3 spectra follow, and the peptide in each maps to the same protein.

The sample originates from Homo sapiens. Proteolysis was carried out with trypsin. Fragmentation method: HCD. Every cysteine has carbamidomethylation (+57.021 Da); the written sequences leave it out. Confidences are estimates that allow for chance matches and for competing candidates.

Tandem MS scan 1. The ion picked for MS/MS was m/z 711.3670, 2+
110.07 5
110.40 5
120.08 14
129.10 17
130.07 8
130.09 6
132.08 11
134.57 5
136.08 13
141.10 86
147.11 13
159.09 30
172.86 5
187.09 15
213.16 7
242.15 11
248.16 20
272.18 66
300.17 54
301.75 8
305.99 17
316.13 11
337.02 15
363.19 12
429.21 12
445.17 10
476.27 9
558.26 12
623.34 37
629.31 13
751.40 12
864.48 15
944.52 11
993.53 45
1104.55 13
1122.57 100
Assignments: 120.08 [immonium F], 129.10 [y1-H2O], 130.09 [y1-NH3], 147.11 [y1], 159.09 [immonium W], 242.15 [int(IQ)], 248.16 [y2], 272.18 [a2], 300.17 [b2], 363.19 [y3], 429.21 [b3], 445.17 [int(WEE)], 476.27 [y4], 558.26 [b4], 623.34 [y5], 751.40 [y6], 864.48 [y7], 993.53 [y8], 1104.55 [y9-H2O], 1122.57 [y9]
First choice: IWEEIQFLDTK
Confidence: almost certain

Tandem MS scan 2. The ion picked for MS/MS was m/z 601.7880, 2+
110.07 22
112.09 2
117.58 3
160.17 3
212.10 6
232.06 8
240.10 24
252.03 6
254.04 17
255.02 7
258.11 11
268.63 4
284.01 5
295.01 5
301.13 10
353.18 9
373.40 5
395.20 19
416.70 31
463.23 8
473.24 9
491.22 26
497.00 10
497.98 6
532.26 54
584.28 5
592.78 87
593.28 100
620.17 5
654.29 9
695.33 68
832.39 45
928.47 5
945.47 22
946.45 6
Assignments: 110.07 [immonium H], 112.09 [immonium R-NH3], 240.10 [b2-H2O], 258.11 [b2], 301.13 [int(HY)], 353.18 [b3-H2O], 395.20 [y3], 416.70 [y6++], 473.24 [y7++], 491.22 [b4-NH3], 532.26 [y4], 592.78 [precursor-H2O++], 593.28 [precursor-NH3++], 654.29 [b5-NH3], 695.33 [y5], 832.39 [y6], 945.47 [y7]
First choice: QEIHYHYGR
Confidence: almost certain

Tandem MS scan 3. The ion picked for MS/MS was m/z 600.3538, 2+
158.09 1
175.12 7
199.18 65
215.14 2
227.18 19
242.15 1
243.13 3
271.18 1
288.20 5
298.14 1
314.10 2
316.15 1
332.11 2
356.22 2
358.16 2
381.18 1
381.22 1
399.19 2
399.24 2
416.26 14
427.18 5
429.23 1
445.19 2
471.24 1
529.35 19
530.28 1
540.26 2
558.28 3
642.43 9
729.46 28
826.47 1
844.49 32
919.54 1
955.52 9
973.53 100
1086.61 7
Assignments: 158.09 [y1-NH3], 175.12 [y1], 199.18 [a2], 215.14 [int(IE-CO)], 227.18 [b2], 242.15 [int(IQ)], 243.13 [int(IE)], 271.18 [y2-NH3], 288.20 [y2], 298.14 [int(DSL-H2O)], 314.10 [int(EDS-H2O)], 316.15 [int(DSL)], 332.11 [int(EDS)], 356.22 [b3], 358.16 [int(IED)], 399.24 [y3-NH3], 416.26 [y3], 429.23 [int(DSLI)], 445.19 [int(IEDS)], 471.24 [b4], 529.35 [y4], 530.28 [a5], 540.26 [b5-H2O], 558.28 [b5], 642.43 [y5], 729.46 [y6], 826.47 [y7-H2O], 844.49 [y7], 955.52 [y8-H2O], 973.53 [y8], 1086.61 [y9]
First choice: LIEDSLIQLR
Confidence: almost certain

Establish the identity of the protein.
Protein IFIT1 homolog B (IFIT1B, Q5T764).

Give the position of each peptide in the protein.
LIEDSLIQLR (9-18), IWEEIQFLDTK (39-49), QEIHYHYGR (378-386).

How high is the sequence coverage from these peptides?
Out of 474 residues, 30; that is 6%.